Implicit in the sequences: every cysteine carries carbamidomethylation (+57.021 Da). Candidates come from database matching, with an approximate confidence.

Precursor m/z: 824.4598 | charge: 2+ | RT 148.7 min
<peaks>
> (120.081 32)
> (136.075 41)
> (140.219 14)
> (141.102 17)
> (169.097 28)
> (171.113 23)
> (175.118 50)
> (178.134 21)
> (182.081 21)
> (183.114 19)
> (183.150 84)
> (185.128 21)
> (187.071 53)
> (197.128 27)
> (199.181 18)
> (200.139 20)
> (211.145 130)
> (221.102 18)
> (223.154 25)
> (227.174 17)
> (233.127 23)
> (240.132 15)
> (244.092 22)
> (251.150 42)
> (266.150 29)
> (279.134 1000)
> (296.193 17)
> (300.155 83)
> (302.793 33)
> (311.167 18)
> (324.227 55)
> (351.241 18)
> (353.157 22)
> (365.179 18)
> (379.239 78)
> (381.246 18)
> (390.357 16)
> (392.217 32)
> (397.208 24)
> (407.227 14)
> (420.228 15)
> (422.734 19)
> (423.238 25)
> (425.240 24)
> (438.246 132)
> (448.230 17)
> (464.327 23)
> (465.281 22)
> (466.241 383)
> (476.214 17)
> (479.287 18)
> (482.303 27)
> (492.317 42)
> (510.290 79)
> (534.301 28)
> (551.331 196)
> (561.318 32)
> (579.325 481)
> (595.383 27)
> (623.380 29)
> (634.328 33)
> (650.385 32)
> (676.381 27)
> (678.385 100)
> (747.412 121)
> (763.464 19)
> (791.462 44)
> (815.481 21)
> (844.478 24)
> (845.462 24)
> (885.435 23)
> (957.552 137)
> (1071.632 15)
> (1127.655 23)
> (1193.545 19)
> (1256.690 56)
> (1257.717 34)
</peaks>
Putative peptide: LSQHIPAPLIGEIPY
Chance of being right: 0.99
Mods: none
Precursor mass error: +1.1 ppm
Explained intensity: 77%
Backbone bonds with an ion: 10 of 14
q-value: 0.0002
Precursor neutral mass: 1646.905 Da
Peptide ends: one end was not made by the enzyme
Ions assigned:
mz,ion
279.134,y2
579.325,b5
466.241,b4
551.331,a5
957.552,b9
438.246,a4
211.145,internal-IP
747.412,b7
183.150,internal-IP-CO
300.155,internal-IGE
510.290,internal-PLIGE
1256.690,b12
324.227,internal-PLI
187.071,internal-GE
492.317,internal-PAPLI
251.150,internal-HI
136.075,imm Y
392.217,y3
561.318,b5-H2O
623.380,internal-PLIGEI
266.150,internal-PAP
169.097,internal-PA
676.381,b6
223.154,internal-HI-CO
844.478,b8
397.208,internal-GEIP
171.113,internal-IG
1127.655,b11
353.157,internal-SQH
182.081,y1
183.114,b2-H2O
422.734,b8^2+
479.287,b9^2+
199.181,internal-LI-CO
311.167,b3-H2O
141.102,internal-PA-CO
227.174,internal-LI
448.230,b4-H2O

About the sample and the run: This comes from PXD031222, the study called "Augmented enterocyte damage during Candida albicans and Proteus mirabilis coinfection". Organisms in this study: Candida albicans and Proteus mirabilis HI4320. Sample details: strain: HI4320; medium: KBM cell culture medium; treatment: none (unconditioned medium); time: 5 h. The digestion used trypsin. Mass spectrometer used: Q Exactive HF.